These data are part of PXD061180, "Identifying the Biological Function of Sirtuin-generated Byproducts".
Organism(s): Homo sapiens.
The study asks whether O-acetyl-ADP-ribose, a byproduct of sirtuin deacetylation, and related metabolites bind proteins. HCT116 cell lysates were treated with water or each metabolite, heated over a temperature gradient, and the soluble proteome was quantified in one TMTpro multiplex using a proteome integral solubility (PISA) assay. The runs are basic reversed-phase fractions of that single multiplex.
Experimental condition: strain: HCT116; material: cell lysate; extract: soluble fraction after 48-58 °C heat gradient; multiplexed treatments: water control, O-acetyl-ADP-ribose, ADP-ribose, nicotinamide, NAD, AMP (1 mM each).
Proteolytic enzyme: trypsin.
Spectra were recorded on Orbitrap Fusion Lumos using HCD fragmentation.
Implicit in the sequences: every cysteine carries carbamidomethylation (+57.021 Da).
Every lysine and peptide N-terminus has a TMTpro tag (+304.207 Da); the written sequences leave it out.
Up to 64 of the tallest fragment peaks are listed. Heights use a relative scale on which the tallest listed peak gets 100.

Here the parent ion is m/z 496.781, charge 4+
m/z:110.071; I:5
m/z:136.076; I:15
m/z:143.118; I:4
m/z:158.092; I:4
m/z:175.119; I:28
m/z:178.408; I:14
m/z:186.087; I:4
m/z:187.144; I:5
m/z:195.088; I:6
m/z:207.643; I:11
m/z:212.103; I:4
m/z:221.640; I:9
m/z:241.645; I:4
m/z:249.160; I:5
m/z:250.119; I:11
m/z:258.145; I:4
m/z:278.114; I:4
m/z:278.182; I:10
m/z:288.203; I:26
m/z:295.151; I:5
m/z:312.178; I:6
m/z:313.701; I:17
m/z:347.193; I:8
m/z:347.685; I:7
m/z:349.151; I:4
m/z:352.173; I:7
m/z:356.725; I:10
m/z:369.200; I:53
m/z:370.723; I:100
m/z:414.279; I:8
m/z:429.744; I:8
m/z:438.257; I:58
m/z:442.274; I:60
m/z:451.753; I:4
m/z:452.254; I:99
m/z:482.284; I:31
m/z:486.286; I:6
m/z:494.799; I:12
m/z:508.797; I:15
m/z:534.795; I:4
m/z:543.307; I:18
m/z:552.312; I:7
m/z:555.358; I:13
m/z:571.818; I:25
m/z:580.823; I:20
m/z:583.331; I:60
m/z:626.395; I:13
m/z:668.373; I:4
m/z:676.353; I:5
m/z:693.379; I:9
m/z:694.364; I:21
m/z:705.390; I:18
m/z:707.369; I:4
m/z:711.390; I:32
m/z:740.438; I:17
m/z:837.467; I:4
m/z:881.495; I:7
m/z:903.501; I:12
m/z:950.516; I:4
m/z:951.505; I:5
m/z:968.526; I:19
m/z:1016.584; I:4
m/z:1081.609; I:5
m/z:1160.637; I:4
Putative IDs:
1) HIANYISGIQTIGHR (99%)
Mods: only the fixed ones
Molecular formula: C82[13C]7H143N25[15N]2O24
Calculated mass: 1983.0975 Da
Intensity explained: 80%
Cleavages seen: 14 of 14
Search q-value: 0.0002
Source protein: Splicing factor 3B subunit 3 (SF3B3, Q15393)
Observed mass: 1983.095 Da
Matched peaks: H immonium at 110.071 | Y immonium at 136.076 | y1-NH3 at 158.092 | y1 at 175.119 | int. AN at 186.087 | int. GH at 195.088 | b1^2 at 221.640 | y4^2 at 241.645 | int. NY-CO at 250.119 | int. ISG at 258.145 | int. NY at 278.114 | b2^2 at 278.182 | y2-NH3 at 295.151 | y2 at 312.178 | b3^2 at 313.701 | y6-H2O^2 at 347.193 | y6-NH3^2 at 347.685 | int. ANY at 349.151 | y3-NH3 at 352.173 | y3 at 369.200 | b4^2 at 370.723 | a1 at 414.279 | b1 at 442.274 | b5^2 at 452.254 | y4 at 482.284 | b6^2 at 508.797 | b7-H2O^2 at 543.307 | b7^2 at 552.312 | b2 at 555.358 | b8-H2O^2 at 571.818 | b8^2 at 580.823 | y5 at 583.331 | b3 at 626.395 | y6-H2O at 693.379 | y6-NH3 at 694.364 | y6 at 711.390 | b4 at 740.438 | y8 at 881.495 | b5 at 903.501 | y9-H2O at 950.516 | y9-NH3 at 951.505 | y9 at 968.526 | b6 at 1016.584 | y10 at 1081.609 | b8 at 1160.637